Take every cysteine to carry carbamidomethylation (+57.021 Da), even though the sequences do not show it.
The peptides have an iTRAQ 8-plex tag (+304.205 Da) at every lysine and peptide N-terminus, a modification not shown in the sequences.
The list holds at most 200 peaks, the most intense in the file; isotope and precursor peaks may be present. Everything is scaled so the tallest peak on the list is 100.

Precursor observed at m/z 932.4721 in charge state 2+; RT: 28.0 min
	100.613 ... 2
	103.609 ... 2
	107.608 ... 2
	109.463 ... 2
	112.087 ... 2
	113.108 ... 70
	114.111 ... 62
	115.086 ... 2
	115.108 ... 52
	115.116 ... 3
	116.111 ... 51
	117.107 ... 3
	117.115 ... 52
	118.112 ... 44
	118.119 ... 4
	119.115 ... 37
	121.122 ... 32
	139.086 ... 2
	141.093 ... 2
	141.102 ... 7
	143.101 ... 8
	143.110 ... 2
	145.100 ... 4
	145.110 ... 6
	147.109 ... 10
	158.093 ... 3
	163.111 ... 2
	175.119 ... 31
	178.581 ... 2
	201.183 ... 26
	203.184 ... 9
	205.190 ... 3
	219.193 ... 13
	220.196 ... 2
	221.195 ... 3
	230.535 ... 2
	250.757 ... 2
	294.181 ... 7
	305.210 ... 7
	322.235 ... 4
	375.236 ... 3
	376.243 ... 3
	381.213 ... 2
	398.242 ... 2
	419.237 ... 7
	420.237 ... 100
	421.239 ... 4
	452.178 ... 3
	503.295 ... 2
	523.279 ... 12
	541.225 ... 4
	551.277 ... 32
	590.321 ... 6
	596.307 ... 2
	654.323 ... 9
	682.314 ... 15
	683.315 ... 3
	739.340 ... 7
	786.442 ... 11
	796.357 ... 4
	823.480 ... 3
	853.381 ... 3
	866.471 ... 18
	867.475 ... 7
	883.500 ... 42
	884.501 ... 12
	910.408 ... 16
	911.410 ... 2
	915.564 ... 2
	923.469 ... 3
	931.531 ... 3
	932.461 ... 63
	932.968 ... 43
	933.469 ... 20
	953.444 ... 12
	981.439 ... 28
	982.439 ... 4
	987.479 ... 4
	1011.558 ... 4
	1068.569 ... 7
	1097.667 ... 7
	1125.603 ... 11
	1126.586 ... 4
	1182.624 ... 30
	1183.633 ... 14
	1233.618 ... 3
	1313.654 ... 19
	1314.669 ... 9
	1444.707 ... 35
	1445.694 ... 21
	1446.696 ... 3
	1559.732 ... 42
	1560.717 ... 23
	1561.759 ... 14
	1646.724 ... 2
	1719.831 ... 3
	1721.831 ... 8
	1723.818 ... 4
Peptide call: DMMGGGGAPPVSQSLR (confidence 99%)
Chemical formula: C70[13C]7H130N23[15N]O25S2
Calculated mass: 1862.9286 Da
Matched intensity: 72%
Bond coverage: 13 of 15
Source protein: AAA+ ATPase domain-containing protein (PCOR1329_LOCUS51379, A0ABN9UTA5)
Location: 500-515
Observed mass: 1862.930 Da
Interpreted peaks: 112.087 imm. R-NH3, 113.108 tag reporter, 114.111 tag reporter, 115.108 tag reporter, 115.116 tag reporter, 116.111 tag reporter, 117.107 tag reporter, 117.115 tag reporter, 118.112 tag reporter, 118.119 tag reporter, 119.115 tag reporter, 121.122 tag reporter, 158.093 y1-NH3, 175.119 y1, 294.181 int. PPV, 305.210 whole tag, 375.236 y3, 381.213 int. PPVS, 420.237 b1, 421.239 b1 isotope, 503.295 y4, 523.279 a2, 551.277 b2, 590.321 y5, 654.323 a3, 682.314 b3, 683.315 b3 isotope, 739.340 b4, 786.442 y7, 796.357 b5, 853.381 b6, 866.471 y8-NH3, 867.475 y8-NH3 isotope, 883.500 y8, 884.501 y8 isotope, 910.408 b7, 911.410 b7 isotope, 923.469 prec-H2O++, 953.444 a8, 981.439 b8, 982.439 b8 isotope, 1011.558 y10, 1068.569 y11, 1125.603 y12, 1182.624 y13, 1183.633 y13 isotope, 1313.654 y14, 1444.707 y15, 1559.732 b14-NH3

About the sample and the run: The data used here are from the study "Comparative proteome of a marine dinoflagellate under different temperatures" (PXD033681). Sample: Prorocentrum donghaiense. The sample: material: cells; medium: K medium in filtered seawater (30 psu); itraq mix: 19, 22, 25 and 28 °C, two biological replicates each. Protein digestion was performed with trypsin. Peptides were fragmented with HCD and the spectra were recorded on Q Exactive.